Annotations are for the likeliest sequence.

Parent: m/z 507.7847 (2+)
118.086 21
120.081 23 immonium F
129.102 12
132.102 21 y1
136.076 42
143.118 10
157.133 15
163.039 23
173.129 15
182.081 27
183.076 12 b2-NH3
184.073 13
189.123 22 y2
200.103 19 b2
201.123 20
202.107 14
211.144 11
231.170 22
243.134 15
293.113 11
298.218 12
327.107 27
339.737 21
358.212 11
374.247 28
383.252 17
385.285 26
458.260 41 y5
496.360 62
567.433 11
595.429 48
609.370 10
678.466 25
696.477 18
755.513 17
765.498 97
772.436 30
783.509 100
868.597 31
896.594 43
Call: AQPLFPTAGL
Conf.: high, 90%
Modified residues: none; Chemical formula: C48H75N11O13; Precursor mass error: +0.3 ppm; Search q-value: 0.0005; Source protein: Signal-transducing adaptor protein 2 (STAP2, Q9UGK3); Species: Homo sapiens; Measured neutral mass: 1013.555 Da
Likely co-fragmented peptide: RLLLVTSLV, charge 2, m/z 507.34; its peaks: 118.086 is y1; 231.170 is y2; 496.360 is b4; 595.429 is b5; 696.477 is b6; 783.509 is b7; 896.594 is b8

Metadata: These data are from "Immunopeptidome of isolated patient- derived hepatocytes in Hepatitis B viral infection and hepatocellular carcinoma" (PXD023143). Derived from Homo sapiens. The sample: extract: HLA-I bound peptides (immunoprecipitation). Digestion protocol: none (no protease). Precursors were fragmented using HCD; instrument: Orbitrap Fusion Lumos.